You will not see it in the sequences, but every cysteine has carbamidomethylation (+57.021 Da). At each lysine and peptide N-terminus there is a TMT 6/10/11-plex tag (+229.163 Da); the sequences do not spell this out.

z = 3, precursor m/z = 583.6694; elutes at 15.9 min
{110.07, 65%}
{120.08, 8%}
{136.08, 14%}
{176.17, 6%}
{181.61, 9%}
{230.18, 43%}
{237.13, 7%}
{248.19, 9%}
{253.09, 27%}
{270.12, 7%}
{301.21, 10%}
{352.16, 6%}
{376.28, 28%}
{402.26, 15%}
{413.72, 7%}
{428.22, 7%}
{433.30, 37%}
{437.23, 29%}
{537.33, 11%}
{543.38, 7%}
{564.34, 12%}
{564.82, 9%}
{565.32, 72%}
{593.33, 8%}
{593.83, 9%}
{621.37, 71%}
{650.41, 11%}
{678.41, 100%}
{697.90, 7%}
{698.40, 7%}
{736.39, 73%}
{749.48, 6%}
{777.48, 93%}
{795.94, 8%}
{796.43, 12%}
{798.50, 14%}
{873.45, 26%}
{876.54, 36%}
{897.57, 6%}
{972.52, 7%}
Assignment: ATYIVVHDGMGK
Posterior probability: 99%
Chemical formula: C73[13C]8H131N17[15N]2O21S
Matched intensity: 84%
Bond coverage: 11 of 11
Source protein: Uncharacterized Nudix hydrolase YfcD (yfcD, P65558)
Protein positions: 39-50
Taxon: Escherichia coli
Neutral mass: 1747.986 Da
Annotated peaks: 110.07 [imm. H], 136.08 [imm. Y], 237.13 [int. VH], 253.09 [int. HD], 301.21 [b1], 352.16 [int. VHD], 376.28 [y1], 402.26 [b2], 428.22 [y6-H2O 2+], 433.30 [y2], 437.23 [y6 2+], 537.33 [a3], 564.34 [y3], 564.82 [b8 2+], 565.32 [b3], 593.33 [b9 2+], 593.83 [b9 2+ isotope], 621.37 [y4], 650.41 [a4], 678.41 [b4], 736.39 [y5], 749.48 [a5], 777.48 [b5], 873.45 [y6], 876.54 [b6], 972.52 [y7]

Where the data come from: Source organism: Escherichia coli. Recorded for this sample: strain: DH5-alpha; material: cell lysate digest; medium: LB broth. Enzyme used for proteolysis: trypsin. The peptide ions were fragmented by HCD; the mass spectrometer was Orbitrap Fusion.